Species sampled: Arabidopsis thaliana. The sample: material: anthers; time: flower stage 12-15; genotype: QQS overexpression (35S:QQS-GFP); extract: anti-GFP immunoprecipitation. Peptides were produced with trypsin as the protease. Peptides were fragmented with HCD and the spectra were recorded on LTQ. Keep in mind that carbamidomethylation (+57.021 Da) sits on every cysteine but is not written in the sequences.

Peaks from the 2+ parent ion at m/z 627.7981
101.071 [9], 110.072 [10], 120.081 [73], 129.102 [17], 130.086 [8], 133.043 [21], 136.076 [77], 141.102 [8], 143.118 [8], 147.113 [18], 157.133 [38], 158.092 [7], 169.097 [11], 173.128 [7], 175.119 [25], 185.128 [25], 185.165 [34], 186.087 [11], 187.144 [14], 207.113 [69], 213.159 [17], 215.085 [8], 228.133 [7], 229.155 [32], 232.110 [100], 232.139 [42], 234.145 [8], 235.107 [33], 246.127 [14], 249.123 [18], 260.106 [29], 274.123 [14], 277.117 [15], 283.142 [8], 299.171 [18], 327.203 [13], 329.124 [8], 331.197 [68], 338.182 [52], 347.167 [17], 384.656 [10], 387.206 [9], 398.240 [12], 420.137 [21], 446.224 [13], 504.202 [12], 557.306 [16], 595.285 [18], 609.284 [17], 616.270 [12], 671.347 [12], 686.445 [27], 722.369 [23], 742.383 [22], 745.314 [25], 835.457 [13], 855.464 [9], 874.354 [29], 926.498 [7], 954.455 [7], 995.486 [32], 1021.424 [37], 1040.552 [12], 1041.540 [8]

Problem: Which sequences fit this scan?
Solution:
* CVCIIYDPSK | 99%

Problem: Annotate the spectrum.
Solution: {"147.113": "y1+", "234.145": "y2+", "331.197": "y3+", "446.224": "y4+", "609.284": "y5+", "722.369": "y6+", "835.457": "y7+", "995.486": "y8+", "260.106": "b2+", "420.137": "b3+", "129.102": "y1-H2O+", "130.086": "y1-NH3+", "133.043": "a1+", "232.110": "a2+", "387.206": "int CII", "136.076": "imm(Y)"}
Probable co-eluting peptide: VINALANPIDGR, charge 2, m/z 626.86; its peaks: y1+ 175.119, b2+ 213.159, y2+ 232.139, b3+ 327.203, y3+ 347.167, b4+ 398.240, y5+ 557.306, y6+ 671.347, y7+ 742.383, y8+ 855.464, y9+ 926.498, y10+ 1040.552